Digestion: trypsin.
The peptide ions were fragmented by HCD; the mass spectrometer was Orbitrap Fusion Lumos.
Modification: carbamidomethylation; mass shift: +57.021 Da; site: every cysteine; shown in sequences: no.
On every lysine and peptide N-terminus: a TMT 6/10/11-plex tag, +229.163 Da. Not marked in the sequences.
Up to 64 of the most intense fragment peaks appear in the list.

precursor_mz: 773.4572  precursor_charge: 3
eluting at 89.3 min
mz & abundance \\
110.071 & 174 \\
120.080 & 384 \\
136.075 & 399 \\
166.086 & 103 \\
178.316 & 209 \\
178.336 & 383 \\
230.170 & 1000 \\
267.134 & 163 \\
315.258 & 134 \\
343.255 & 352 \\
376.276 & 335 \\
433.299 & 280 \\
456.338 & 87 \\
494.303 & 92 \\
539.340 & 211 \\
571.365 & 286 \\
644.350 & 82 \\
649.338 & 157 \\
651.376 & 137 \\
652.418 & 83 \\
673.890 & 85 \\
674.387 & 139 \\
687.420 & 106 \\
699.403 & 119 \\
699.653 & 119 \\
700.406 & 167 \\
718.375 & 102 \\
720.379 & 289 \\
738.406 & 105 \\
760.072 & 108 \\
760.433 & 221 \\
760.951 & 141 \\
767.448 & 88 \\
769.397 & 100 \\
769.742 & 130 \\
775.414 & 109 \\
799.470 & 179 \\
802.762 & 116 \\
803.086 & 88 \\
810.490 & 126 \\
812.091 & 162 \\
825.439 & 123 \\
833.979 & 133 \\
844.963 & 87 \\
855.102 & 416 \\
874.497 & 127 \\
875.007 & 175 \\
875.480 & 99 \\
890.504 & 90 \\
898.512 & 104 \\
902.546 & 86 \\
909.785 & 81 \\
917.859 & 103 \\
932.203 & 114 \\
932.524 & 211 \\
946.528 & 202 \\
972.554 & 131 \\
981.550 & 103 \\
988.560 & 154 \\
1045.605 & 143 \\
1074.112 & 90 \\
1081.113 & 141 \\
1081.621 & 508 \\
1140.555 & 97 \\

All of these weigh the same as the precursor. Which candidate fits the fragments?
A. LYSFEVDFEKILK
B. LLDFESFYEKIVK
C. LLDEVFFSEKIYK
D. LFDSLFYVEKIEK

Selected: C, LLDEVFFSEKIYK.

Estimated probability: 99%
Annotated peaks: 230.17 whole tag | 136.08 imm Y | 120.08 imm F | 343.26 b1+ | 376.28 y1+ | 571.37 b3+ | 539.34 y2+ | 946.53 b6+ | 799.47 b5+ | 875.01 y10++ isotope | 700.41 b4+ | 988.56 y12++ | 315.26 a1+ | 833.98 b10++ | 874.50 y10++ | 687.42 internal-SEKI | 890.50 b11++ | 767.45 parent-H2O+++ | 456.34 b2+ | 652.42 y3+